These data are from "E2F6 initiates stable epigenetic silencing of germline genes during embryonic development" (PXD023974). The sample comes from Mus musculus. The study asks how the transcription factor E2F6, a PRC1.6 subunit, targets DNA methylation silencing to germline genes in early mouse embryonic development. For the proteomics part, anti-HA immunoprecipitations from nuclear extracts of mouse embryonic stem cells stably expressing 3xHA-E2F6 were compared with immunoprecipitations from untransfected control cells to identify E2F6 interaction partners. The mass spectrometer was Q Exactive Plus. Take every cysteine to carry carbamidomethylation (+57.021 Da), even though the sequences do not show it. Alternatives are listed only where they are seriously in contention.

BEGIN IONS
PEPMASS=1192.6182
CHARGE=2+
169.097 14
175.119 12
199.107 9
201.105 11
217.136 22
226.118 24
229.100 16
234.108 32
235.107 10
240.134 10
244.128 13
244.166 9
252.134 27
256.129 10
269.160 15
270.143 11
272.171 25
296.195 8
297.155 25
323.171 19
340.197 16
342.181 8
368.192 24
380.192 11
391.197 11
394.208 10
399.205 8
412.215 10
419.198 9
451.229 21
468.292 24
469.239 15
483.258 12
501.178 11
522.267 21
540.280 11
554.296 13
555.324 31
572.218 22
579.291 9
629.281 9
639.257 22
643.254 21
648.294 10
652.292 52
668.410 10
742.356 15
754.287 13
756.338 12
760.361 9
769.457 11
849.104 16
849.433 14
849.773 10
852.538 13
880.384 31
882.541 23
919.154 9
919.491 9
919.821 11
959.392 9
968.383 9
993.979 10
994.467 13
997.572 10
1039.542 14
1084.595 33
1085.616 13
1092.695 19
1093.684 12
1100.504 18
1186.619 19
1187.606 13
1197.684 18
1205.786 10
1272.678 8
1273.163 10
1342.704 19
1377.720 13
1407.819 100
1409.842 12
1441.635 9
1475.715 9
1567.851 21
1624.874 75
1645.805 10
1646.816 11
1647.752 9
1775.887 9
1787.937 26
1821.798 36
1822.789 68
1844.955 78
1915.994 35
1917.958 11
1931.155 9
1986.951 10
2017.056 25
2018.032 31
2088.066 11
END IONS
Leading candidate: GPAAATAGYGCPLLSDLTLSPVPR
Match probability: 99%
Chemical formula: C105H170N28O33S | Monoisotopic mass: 2383.2206 Da | Residues whose order the peaks leave open: G1-A3, P12-L13, P21-V22
Peak labels:
175.119,y1+ +R
272.171,y2+ +P
468.292,y4+ +PV
555.324,y5+ +S
668.410,y6+ +L
769.457,y7+ +T
882.541,y8+ +L
997.572,y9+ +D
1084.595,y10+ +S
1197.684,y11+ +L
1407.819,y13+ +PL
1567.851,y14+ +C
1624.874,y15+ +G
1787.937,y16+ +Y
1844.955,y17+ +G
1915.994,y18+ +A
2017.056,y19+ +T
2088.066,y20+ +A
226.118,b3+ +GPA
297.155,b4+ +A
368.192,b5+ +A
469.239,b6+ +T
540.280,b7+ +A
760.361,b9+ +GY
451.229,b6-H2O+
522.267,b7-H2O+
579.291,b8-H2O+
742.356,b9-H2O+
269.160,a4+
340.197,a5+
169.097,internal-PA
240.134,internal-PAA
244.128,internal-AAT
412.215,internal-PAAAT
483.258,internal-PAAATA
1085.616,y10+ 13C
2018.032,y19+ 13C